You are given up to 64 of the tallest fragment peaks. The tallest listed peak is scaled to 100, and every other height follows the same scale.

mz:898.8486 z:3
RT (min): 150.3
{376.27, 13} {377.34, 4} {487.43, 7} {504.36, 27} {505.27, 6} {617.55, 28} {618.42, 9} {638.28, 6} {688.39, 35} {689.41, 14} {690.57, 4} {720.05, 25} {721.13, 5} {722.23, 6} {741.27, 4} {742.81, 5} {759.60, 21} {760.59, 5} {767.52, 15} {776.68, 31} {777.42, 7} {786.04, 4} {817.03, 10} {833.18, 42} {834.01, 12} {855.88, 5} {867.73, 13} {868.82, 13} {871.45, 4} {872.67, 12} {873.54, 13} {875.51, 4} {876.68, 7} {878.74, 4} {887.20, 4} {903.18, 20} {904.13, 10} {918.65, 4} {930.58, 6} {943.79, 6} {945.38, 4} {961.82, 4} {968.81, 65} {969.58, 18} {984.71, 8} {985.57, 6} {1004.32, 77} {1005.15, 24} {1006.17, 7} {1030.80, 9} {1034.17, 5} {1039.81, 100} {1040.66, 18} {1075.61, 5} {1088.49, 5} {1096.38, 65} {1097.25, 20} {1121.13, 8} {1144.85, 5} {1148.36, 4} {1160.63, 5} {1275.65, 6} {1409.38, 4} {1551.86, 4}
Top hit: (tmt)-NTSELVSSEVYLLSALAALQK(tmt)
Conf.: firm, 99%
Mods: a TMT 6/10/11-plex tag on the N-terminus and a TMT 6/10/11-plex tag on K21 | Precursor error: -0.6 ppm | Bonds covered: 12 of 20 | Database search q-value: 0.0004 | Protein: HEAT repeat-containing protein 1 (HEATR1, Q9H583) | Protein positions: 1746-1766 | Species: Homo sapiens | Measured neutral mass: 2693.524 Da | Stretches of unproven order: N1-V6, S7-V10
Assigned peaks:
{376.27, 13}(y1) {377.34, 4}(y1 iso1) {487.43, 7}(y2-NH3) {504.36, 27}(y2) {505.27, 6}(y2 iso1) {617.55, 28}(y3) {618.42, 9}(y3 iso1) {638.28, 6}(?) {688.39, 35}(y4) {689.41, 14}(y4 iso1) {690.57, 4}(?) {720.05, 25}(b11++) {721.13, 5}(?) {722.23, 6}(?) {741.27, 4}(?) {742.81, 5}(?) {759.60, 21}(y5) {760.59, 5}(y5 iso1) {767.52, 15}(b12-H2O++) {776.68, 31}(b12++) {777.42, 7}(?) {786.04, 4}(?) {817.03, 10}(?) {833.18, 42}(b13++) {834.01, 12}(?) {855.88, 5}(?) {867.73, 13}(?) {868.82, 13}(?) {871.45, 4}(?) {872.67, 12}(y6) {873.54, 13}(b6) {875.51, 4}(?) {876.68, 7}(b14++) {878.74, 4}(?) {887.20, 4}(?) {903.18, 20}(b15-H2O++ or y15-NH3++) {904.13, 10}(?) {918.65, 4}(?) {930.58, 6}(?) {943.79, 6}(y7) {945.38, 4}(?) {961.82, 4}(?) {968.81, 65}(b16++) {969.58, 18}(?) {984.71, 8}(?) {985.57, 6}(?) {1004.32, 77}(b17++) {1005.15, 24}(?) {1006.17, 7}(?) {1030.80, 9}(y8 or b18-H2O++) {1034.17, 5}(?) {1039.81, 100}(b18++) {1040.66, 18}(?) {1075.61, 5}(?) {1088.49, 5}(?) {1096.38, 65}(b19++) {1097.25, 20}(?) {1121.13, 8}(?) {1144.85, 5}(?) {1148.36, 4}(?) {1160.63, 5}(?) {1275.65, 6}(b10) {1409.38, 4}(?) {1551.86, 4}(b12)

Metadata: Taxonomy: Homo sapiens. The enzyme used for digestion was trypsin. Run on Orbitrap Fusion, fragmented with CID. Expect fragment mass errors of up to 0.5 m/z.